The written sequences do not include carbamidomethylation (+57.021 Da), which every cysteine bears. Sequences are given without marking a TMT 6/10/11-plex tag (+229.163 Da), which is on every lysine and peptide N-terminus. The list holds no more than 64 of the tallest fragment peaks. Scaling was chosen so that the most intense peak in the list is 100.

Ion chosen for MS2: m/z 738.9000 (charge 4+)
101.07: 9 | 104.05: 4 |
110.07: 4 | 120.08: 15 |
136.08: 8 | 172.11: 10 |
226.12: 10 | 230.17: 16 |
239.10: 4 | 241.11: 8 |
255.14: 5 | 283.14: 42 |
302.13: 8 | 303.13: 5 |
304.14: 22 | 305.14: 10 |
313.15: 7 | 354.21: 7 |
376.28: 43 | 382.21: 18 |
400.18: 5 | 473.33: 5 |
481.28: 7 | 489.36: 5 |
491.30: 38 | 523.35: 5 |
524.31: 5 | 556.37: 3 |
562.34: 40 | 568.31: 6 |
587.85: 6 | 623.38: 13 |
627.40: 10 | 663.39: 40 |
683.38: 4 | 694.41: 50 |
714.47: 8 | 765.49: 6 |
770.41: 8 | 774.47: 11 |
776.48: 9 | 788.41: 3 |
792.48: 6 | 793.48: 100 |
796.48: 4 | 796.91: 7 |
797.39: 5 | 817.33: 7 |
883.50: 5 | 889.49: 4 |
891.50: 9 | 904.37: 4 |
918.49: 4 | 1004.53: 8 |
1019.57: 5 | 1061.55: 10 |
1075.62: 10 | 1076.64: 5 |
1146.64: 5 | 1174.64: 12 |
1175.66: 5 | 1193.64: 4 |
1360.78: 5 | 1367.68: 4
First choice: FFVAVPGQVVSPQSSSSGADLTADK (0.99)
Mods: only the fixed ones
Molecular formula: C126[13C]8H212N30[15N]2O42
Calculated mass: 2951.5646 Da
Matched intensity: 69%
Bond coverage: 15 of 24
Source protein: C-Jun-amino-terminal kinase-interacting protein 4 (Spag9, A0A0G2K6E8)
Position in protein: 1245-1269
Order not shown by the fragments: F1-F2, P6-Q8, V9-S11, P12-Q13, G18-A19
Peak assignments:
101.07: 9 = imm. Q | 104.05: 4 = n/a |
110.07: 4 = n/a | 120.08: 15 = imm. F |
136.08: 8 = n/a | 172.11: 10 = n/a |
226.12: 10 = int. PQ | 230.17: 16 = cleaved tag |
239.10: 4 = n/a | 241.11: 8 = n/a |
255.14: 5 = n/a | 283.14: 42 = int. PGQ |
302.13: 8 = n/a | 303.13: 5 = int. QSS |
304.14: 22 = n/a | 305.14: 10 = n/a |
313.15: 7 = int. SPQ | 354.21: 7 = n/a |
376.28: 43 = y1+ | 382.21: 18 = int. VPGQ |
400.18: 5 = int. SPQS | 473.33: 5 = n/a |
481.28: 7 = int. PGQVV | 489.36: 5 = n/a |
491.30: 38 = y2+ | 523.35: 5 = n/a |
524.31: 5 = b2+ | 556.37: 3 = n/a |
562.34: 40 = y3+ | 568.31: 6 = int. PGQVVS |
587.85: 6 = n/a | 623.38: 13 = b3+ |
627.40: 10 = n/a | 663.39: 40 = y4+ |
683.38: 4 = n/a | 694.41: 50 = b4+ |
714.47: 8 = n/a | 765.49: 6 = a5+ |
770.41: 8 = n/a | 774.47: 11 = n/a |
776.48: 9 = y5+ | 788.41: 3 = n/a |
792.48: 6 = n/a | 793.48: 100 = b5+ |
796.48: 4 = n/a | 796.91: 7 = y14++ |
797.39: 5 = n/a | 817.33: 7 = n/a |
883.50: 5 = n/a | 889.49: 4 = n/a |
891.50: 9 = y6+ | 904.37: 4 = n/a |
918.49: 4 = n/a | 1004.53: 8 = n/a |
1019.57: 5 = y8+ | 1061.55: 10 = n/a |
1075.62: 10 = b8+ | 1076.64: 5 = n/a |
1146.64: 5 = n/a | 1174.64: 12 = n/a |
1175.66: 5 = n/a | 1193.64: 4 = y10+ |
1360.78: 5 = b11+ | 1367.68: 4 = y12+

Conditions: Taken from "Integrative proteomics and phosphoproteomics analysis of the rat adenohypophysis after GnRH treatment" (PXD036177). Sample: Rattus norvegicus. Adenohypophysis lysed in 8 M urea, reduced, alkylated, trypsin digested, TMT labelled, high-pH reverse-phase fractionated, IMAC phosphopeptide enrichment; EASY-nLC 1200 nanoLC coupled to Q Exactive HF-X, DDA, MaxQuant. Experimental condition: material: adenohypophysis; multiplexed conditions: negative control and GnRH (gonadorelin) treated. The protein sample was treated with trypsin for digestion. Tandem mass spectra were obtained by HCD.